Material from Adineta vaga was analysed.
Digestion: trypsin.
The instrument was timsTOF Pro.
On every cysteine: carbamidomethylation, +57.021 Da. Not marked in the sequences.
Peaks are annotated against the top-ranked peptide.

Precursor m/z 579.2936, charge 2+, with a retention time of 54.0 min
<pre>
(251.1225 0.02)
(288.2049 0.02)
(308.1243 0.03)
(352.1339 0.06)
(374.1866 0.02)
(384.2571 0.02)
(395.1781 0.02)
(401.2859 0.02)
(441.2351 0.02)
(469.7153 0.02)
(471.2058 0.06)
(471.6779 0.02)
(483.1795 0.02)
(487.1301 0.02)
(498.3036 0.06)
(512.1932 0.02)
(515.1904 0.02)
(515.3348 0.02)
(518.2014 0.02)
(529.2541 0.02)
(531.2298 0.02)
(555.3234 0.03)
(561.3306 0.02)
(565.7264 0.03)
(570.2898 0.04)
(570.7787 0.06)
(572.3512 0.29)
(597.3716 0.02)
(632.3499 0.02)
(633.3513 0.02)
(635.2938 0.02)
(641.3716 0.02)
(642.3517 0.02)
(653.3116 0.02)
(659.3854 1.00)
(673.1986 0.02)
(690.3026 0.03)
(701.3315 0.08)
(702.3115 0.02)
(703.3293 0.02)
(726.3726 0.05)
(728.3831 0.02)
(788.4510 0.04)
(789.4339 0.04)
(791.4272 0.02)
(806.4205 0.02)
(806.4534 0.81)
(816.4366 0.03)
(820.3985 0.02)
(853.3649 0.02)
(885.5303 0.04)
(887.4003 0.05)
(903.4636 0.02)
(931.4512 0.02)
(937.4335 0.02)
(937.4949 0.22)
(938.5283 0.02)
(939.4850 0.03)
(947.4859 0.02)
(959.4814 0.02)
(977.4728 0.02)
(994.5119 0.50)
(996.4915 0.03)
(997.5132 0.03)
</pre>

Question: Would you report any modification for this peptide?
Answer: No reportable modification.

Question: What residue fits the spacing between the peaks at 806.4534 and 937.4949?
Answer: Delta = 131.0415; match: methionine (M) (residue mass 131.0405).

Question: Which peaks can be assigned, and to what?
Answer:
288.2049 → y2+ +IR
401.2859 → y3+ +L
515.3348 → y4+ +N
572.3512 → y5+ +G
659.3854 → y6+ +S
806.4534 → y7+ +F
937.4949 → y8+ +M
994.5119 → y9+ +G
352.1339 → b3+ +YGM
384.2571 → y3-NH3+
498.3036 → y4-NH3+
555.3234 → y5-NH3+
641.3716 → y6-H2O+
642.3517 → y6-NH3+
788.4510 → y7-H2O+
789.4339 → y7-NH3+
977.4728 → y9-NH3+
853.3649 → b8-NH3+
570.2898 → prec-H2O++
570.7787 → prec-NH3++

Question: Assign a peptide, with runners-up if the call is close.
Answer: YGMFSGNLIR (high)

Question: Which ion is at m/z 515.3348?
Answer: The signal at m/z 515.3348 is annotated y4+: the last 4 residues (NLIR), charge 1+.

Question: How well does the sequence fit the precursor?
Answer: Compared with the calculated m/z (579.2922), the error amounts to +2.4 ppm.

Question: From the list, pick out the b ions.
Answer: b3.